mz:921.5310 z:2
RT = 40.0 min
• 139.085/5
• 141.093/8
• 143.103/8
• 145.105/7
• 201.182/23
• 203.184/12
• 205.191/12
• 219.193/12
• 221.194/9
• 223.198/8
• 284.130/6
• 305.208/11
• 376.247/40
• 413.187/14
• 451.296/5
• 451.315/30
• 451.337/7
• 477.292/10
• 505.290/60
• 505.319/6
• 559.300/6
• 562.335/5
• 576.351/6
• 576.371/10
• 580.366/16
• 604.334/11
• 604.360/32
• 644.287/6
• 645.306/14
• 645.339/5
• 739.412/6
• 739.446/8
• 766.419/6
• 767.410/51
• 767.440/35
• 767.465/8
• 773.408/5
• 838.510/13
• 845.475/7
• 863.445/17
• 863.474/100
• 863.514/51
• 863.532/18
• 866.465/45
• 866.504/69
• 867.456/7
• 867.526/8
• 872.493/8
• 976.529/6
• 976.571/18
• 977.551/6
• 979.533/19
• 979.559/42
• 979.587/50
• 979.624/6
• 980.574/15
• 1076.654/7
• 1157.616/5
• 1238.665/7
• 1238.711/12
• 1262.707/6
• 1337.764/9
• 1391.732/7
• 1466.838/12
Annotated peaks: 451.315 y1+ +K[iTRAQ8plex] | 580.366 y2+ +E | 976.571 y5+ +IPW | 1238.711 y7+ +YV | 1337.764 y8+ +V | 1466.838 y9+ +E | 376.247 b1+ +[iTRAQ8plex]-A | 505.290 b2+ +E | 604.360 b3+ +V | 767.410 b4+ +Y | 866.504 b5+ +V | 979.587 b6+ +I | 1262.707 b8+ +PW | 1391.732 b9+ +E | 845.475 y4-H2O+ | 477.292 a2+ | 576.371 a3+
Likeliest peptide: [iTRAQ8plex]-AEVYVIPWEK[iTRAQ8plex], 0.99
PTMs: an iTRAQ 8-plex tag on the N-terminus and an iTRAQ 8-plex tag on K10
Formula: C74[13C]14H136N18[15N]2O22
Calculated monoisotopic mass: 1841.0548 Da
Precursor mass error: -4.0 ppm
Bond coverage: 8 of 9
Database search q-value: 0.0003
Protein match: Cystatin kininogen-type domain-containing protein (KNG1, A0ABI7ZEX4)
Organism: Felis catus
Neutral mass: 1841.047 Da

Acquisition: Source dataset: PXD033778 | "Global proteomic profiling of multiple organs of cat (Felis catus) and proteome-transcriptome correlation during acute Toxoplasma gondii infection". The sample material stems from Felis catus. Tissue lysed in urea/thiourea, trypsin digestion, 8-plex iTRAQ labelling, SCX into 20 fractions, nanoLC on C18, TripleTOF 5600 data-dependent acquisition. Sample conditions: time: 7 days post-infection. Peptides were produced with trypsin as the protease. The spectra were recorded on TripleTOF 5600.